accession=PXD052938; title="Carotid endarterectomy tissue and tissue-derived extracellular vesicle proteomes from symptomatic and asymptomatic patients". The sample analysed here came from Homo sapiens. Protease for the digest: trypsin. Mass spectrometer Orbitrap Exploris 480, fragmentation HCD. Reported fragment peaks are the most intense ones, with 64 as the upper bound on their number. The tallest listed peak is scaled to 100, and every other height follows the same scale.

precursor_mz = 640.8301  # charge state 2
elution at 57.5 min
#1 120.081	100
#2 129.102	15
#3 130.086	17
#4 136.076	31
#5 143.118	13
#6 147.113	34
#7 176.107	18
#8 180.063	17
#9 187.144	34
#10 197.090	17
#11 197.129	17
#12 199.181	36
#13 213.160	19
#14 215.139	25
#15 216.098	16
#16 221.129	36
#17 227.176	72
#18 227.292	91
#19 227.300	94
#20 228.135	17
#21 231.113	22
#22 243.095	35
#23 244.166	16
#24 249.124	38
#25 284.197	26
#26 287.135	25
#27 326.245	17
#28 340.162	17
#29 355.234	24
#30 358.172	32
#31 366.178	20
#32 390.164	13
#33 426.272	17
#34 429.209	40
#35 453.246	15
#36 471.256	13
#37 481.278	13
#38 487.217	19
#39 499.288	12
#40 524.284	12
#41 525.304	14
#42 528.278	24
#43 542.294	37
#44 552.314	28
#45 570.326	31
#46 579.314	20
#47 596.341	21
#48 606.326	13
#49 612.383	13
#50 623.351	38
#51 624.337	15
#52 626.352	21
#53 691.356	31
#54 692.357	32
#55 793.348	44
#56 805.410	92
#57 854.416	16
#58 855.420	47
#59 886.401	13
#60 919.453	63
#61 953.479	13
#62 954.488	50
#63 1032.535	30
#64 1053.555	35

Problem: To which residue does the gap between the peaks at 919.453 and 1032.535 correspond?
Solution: Peak-to-peak difference 113.082; matches leucine or isoleucine (L/I), residue mass 113.084.

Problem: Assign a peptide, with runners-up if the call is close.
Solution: FTINPEDGFIK (high)

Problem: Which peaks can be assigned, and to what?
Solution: y1 = 147.113, y5 = 579.314, y7 = 805.410, y8 = 919.453, y9 = 1032.535, b2 = 249.124, y1-H2O = 129.102, y1-NH3 = 130.086, b2-H2O = 231.113, a2 = 221.129, immonium F = 120.081